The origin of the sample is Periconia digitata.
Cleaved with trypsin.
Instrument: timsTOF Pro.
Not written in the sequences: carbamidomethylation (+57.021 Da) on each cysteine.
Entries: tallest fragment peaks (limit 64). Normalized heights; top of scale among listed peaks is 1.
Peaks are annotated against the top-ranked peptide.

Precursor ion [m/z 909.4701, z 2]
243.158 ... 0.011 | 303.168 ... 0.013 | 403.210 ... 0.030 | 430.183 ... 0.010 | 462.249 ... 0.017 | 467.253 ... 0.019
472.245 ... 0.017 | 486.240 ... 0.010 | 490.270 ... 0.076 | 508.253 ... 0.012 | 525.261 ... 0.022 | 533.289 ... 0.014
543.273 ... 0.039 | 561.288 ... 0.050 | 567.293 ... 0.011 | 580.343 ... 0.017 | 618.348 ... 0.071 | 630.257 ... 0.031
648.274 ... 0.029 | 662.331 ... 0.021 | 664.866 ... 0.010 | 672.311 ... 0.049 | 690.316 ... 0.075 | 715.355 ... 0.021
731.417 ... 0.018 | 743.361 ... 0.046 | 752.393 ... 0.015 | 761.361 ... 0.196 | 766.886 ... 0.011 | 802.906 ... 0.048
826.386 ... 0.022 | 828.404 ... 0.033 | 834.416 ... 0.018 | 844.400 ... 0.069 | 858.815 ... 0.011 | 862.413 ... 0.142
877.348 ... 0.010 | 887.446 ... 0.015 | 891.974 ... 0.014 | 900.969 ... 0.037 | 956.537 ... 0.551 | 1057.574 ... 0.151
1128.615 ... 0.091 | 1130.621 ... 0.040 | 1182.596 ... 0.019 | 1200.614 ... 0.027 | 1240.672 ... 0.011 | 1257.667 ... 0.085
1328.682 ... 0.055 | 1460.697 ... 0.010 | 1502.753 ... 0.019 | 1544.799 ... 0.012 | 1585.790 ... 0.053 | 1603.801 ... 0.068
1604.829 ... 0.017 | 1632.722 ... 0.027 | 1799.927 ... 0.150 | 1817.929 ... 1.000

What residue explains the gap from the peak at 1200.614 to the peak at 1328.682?
gap=128.068; residue=glutamine (Q); residue mass=128.059

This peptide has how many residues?
The peptide has 17 residues.

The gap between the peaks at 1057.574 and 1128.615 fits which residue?
The gap comes to 71.041. The residue that fits is alanine (A), residue mass 71.037.

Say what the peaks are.
472.245,b5-H2O
533.289,a6
543.273,b6-H2O
561.288,b6
580.343,int PQIQL
618.348,y5
664.866,y12^2
672.311,b7-H2O
731.417,y6
743.361,b8-H2O
761.361,b8
834.416,a9
844.400,b9-H2O
862.413,b9
900.969,precursor-NH3^2
956.537,y8
1057.574,y9
1128.615,y10
1182.596,b12-H2O
1200.614,b12
1257.667,y11
1328.682,b13
1502.753,y14
1585.790,y15-H2O
1603.801,y15

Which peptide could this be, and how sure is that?
TLTSSAEATPQIQLTEK, 0.99

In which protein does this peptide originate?
OPT family small oligopeptide transporter (PDIGIT_LOCUS5858, A0A9W4XPN7), residues 9 to 25.